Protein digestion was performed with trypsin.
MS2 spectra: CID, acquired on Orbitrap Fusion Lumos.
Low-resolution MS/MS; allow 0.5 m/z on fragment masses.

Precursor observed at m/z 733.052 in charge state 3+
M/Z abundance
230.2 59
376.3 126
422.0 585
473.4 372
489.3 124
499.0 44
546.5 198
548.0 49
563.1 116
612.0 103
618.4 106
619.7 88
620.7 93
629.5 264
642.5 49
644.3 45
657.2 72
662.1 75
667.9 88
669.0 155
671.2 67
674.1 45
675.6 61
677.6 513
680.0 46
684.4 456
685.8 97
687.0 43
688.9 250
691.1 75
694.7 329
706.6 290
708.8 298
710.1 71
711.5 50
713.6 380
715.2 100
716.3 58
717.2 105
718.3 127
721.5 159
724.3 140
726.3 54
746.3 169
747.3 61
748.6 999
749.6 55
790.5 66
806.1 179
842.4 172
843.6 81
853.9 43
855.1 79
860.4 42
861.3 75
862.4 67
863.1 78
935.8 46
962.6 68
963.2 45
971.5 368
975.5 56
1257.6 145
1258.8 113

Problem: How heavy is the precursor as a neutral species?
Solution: 2196.134 Da, i.e. (m/z − 1.00728) × 3.

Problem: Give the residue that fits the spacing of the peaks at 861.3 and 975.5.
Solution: A gap of 114.2 fits asparagine (N), residue mass 114.0.

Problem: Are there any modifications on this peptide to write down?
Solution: Yes. Modification(s): a TMT 6/10/11-plex tag on the N-terminus, a TMT 6/10/11-plex tag on K2, phosphorylation on S4 and a TMT 6/10/11-plex tag on K13.

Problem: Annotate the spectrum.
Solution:
  376.3 y1
  422.0 b4-H3PO4 2+
  489.3 y2
  499.0 b6-H3PO4 2+
  548.0 b6 2+
  563.1 b7-H3PO4 2+
  612.0 b7 2+
  618.4 y3
  619.7 b8-H3PO4 2+
  629.5 y9 2+
  669.0 b8 2+
  677.6 b9-H3PO4 2+
  726.3 b9 2+
  746.3 y4
  747.3 y4 iso1
  790.5 b10 2+
  806.1 b11-H3PO4 2+
  842.4 b4-H3PO4
  855.1 b11 2+
  861.3 y5
  975.5 y6
  1257.6 y9
  1258.8 y9 iso1

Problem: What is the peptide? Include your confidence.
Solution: {"(tmt)-EK(tmt)GS(ph)PGQNDQELK(tmt)": "secure"}

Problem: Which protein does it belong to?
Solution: tRNA dimethylallyltransferase (TRIT1, Q9H3H1), residues 452 to 464.